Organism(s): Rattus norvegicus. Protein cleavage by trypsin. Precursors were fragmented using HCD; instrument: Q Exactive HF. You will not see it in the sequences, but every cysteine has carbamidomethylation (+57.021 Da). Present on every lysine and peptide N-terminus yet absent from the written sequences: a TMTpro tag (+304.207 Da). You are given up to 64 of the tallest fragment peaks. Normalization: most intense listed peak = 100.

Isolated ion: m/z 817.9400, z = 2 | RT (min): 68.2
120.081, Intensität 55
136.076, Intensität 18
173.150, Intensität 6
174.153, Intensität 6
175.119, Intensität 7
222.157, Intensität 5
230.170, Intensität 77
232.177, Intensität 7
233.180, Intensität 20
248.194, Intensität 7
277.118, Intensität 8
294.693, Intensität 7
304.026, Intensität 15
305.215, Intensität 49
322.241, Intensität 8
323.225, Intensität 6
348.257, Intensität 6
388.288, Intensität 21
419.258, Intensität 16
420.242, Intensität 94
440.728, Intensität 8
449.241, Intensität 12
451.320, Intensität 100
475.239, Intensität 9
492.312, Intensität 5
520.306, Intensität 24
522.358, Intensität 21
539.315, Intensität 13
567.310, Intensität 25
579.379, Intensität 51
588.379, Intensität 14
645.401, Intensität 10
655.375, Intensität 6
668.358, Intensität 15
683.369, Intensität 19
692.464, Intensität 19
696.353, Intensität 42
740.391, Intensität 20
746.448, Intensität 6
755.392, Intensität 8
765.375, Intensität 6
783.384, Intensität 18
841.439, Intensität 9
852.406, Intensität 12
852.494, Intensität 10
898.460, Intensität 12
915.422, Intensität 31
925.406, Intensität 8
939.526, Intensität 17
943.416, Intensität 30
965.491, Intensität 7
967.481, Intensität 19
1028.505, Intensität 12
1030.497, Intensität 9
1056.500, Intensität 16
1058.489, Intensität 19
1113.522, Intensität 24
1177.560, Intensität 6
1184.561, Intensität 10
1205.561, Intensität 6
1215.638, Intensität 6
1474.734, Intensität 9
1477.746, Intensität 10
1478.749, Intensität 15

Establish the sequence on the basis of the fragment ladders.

The precursor sits at m/z 817.9400 with charge 2+, so the neutral mass is 1633.865 Da.

y series | from C-terminus | start H2O + H+ (19.018):
y1 451.320: +432.302 = K(+304.21)
y2 522.358: +71.038 = A
y3 579.379: +57.021 = G
y4 692.464: +113.085 = L/I
y5 852.494: +160.030 = C(+57.02)
y6 939.526: +87.032 = S
y8 1215.638: +276.112 = a mass that would fit E + F
Subtract the last y ion from the whole peptide (MH+): 419.23 = D with the terminal +304.21

Series: b; read from: N-terminus; start: a proton (1.007):
b1 420.242: +419.235 = D with the terminal +304.21
b2 567.310: +147.068 = F
b3 696.353: +129.043 = E
b4 783.384: +87.031 = S
b5 943.416: +160.032 = C(+57.02)
b6 1056.500: +113.084 = L/I
b7 1113.522: +57.022 = G
b8 1184.561: +71.039 = A
(MH+ - H2O) less the final b ion: 432.30 = K(+304.21)

Sequence matched: DFESCLGAK (theoretical mass 1633.863 Da). Note that the steps do not separate L from I.

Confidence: 99%
Fragment annotation:
imm F	120.081
int. FE	277.118
cleaved tag	305.215
b1	420.242
y1	451.320
y2	522.358
a2	539.315
b2	567.310
y3	579.379
a3	668.358
y4	692.464
b3	696.353
a4	755.392
b4-H2O	765.375
b4	783.384
y5	852.494
a5	915.422
b5-H2O	925.406
y6	939.526
b5	943.416
a6	1028.505
b6	1056.500
b7	1113.522
b8	1184.561
y8	1215.638
Probably co-isolated: NTYGTGCFLLCNTGHK (3+, m/z 817.75): b2 520.306, y2 588.379, y3 645.401, b3 683.369, b4 740.391, y4 746.448, b5 841.439, b6 898.460, b7 1058.489, b8 1205.561